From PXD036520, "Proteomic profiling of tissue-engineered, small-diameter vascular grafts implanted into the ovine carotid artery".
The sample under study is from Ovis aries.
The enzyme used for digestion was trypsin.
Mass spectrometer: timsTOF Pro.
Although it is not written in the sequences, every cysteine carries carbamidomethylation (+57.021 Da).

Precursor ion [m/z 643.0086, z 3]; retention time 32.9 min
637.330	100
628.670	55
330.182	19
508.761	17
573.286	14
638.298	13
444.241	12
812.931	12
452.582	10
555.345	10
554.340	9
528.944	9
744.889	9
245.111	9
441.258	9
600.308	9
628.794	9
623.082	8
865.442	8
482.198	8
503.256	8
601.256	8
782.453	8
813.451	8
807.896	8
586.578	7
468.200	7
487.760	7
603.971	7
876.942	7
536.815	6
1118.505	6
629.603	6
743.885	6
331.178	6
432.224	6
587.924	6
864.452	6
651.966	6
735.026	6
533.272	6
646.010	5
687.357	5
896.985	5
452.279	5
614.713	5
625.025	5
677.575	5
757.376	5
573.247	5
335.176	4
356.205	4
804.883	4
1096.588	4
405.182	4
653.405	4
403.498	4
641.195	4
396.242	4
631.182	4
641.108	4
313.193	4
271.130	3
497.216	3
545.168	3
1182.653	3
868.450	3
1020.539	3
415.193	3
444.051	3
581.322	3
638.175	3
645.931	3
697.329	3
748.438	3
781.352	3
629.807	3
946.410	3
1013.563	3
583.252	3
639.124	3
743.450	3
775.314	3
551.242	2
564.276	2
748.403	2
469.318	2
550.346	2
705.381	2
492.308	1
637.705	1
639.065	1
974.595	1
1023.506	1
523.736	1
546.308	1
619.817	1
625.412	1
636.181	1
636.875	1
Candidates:
- (carb)-RIQLVEEELDRAQER (confidence 85%)
Theoretical neutral mass: 1925.9919 Da
Precursor mass error: +6.3 ppm
Explained intensity: 39%
Bonds covered: 12 of 14
Fragment matches: 432.224 y(3), 503.256 y(4), 330.182 y(5)^2, 444.241 y(7)^2, 508.761 y(8)^2, 573.286 y(9)^2, 743.885 y(12)^2, 807.896 y(13)^2, 864.452 y(14)^2, 313.193 b(2), 441.258 b(3), 554.340 b(4), 653.405 b(5), 782.453 b(6), 748.403 b(12)^2, 876.942 b(14)^2, 415.193 y(3)-17, 564.276 y(9)-18^2, 628.794 y(10)-18^2, 1023.506 b(8)-17, 868.450 b(14)-17^2, 625.412 a(5), 637.330 parent-17^3, 356.205 int RAQ